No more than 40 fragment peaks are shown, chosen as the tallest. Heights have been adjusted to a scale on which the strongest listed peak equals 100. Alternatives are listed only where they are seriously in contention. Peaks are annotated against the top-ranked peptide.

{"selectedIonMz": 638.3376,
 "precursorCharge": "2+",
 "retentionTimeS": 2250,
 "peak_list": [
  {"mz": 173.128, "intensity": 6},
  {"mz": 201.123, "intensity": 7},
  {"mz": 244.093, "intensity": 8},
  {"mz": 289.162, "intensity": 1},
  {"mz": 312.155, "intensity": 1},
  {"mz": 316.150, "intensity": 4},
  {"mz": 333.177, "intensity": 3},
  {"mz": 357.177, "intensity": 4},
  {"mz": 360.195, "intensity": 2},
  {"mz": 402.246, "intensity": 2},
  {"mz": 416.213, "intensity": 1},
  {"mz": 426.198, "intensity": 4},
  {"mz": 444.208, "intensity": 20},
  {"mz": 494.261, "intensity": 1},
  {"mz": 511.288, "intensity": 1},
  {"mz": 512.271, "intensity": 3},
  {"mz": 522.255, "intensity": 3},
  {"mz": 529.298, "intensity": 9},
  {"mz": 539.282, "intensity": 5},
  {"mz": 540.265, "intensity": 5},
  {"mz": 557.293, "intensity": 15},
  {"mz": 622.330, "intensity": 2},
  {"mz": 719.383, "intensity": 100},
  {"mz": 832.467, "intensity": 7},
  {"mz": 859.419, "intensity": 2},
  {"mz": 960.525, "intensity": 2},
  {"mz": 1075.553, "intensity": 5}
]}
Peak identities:
y6 719.383
b4 444.208
b5 557.293
a5 529.298
int DQ 244.093
y7 832.467
b2 201.123
a2 173.128
y9 1075.553
b5-NH3 540.265
b5-H2O 539.282
b3 316.150
int LDQ 357.177
b4-H2O 426.198
y5 622.330
y8 960.525
y6 2+ 360.195
y3 402.246
a4 416.213
y2 289.162
Leading candidate: SLDQIPGYLNR
Confidence: 0.99
Chemical formula: C56H90N16O18
Calculated monoisotopic mass: 1274.6619 Da
Mass error: -1.0 ppm
Share of listed intensity explained: 93%
Cleavages seen: 7 of 10
Residues the ladder does not order: S1-L2, G7-Y8, N10-R11

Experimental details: Sample details: run type: standard. Fragmentation type: HCD. Sample: chemically synthesised peptides.